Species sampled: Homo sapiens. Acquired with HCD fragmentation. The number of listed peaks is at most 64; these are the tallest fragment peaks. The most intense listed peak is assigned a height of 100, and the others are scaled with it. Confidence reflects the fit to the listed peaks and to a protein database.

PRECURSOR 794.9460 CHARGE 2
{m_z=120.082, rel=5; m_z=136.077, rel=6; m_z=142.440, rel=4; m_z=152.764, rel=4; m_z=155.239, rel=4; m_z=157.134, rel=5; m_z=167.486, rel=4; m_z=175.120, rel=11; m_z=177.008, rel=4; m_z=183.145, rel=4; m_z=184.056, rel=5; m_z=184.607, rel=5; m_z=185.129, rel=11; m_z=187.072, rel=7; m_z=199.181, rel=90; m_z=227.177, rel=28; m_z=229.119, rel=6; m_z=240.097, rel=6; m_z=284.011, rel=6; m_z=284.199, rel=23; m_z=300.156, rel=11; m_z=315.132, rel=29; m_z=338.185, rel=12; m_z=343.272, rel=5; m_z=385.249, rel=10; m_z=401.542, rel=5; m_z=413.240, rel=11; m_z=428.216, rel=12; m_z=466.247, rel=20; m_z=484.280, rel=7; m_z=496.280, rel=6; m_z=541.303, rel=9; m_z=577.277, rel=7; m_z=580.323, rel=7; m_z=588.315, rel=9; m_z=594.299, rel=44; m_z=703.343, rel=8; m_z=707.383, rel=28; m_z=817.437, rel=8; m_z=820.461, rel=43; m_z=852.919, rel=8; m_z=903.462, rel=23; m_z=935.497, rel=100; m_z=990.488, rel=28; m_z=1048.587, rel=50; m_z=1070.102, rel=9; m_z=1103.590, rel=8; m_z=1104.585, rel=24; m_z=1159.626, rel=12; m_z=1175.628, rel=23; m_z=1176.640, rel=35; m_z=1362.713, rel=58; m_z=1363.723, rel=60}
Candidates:
#1 ILGEQIDLLQQYR | 0.99
Mass error: +9.7 ppm; Intensity explained: 75%; Bond coverage: 11 of 12; Protein: Structural maintenance of chromosomes flexible hinge domain-containing protein 1 (SMCHD1, A6NHR9); Precursor neutral mass: 1587.877 Da; Residues the ladder does not order: none
Peaks accounted for:
175.120  y(1)
338.185  y(2)
466.247  y(3)
594.299  y(4)
707.383  y(5)
820.461  y(6)
935.497  y(7)
1048.587  y(8)
1176.640  y(9)
1362.713  y(11)
227.177  b(2)
284.199  b(3)
413.240  b(4)
541.303  b(5)
577.277  y(4)-NH3
1159.626  y(9)-NH3
580.323  y(9)-NH3^2+
199.181  a(2)
385.249  a(4)
187.072  GE internal
229.119  ID internal
300.156  LGE internal
315.132  GEQ internal
428.216  LGEQ internal
136.077  imm(Y)
1363.723  y(11) isotope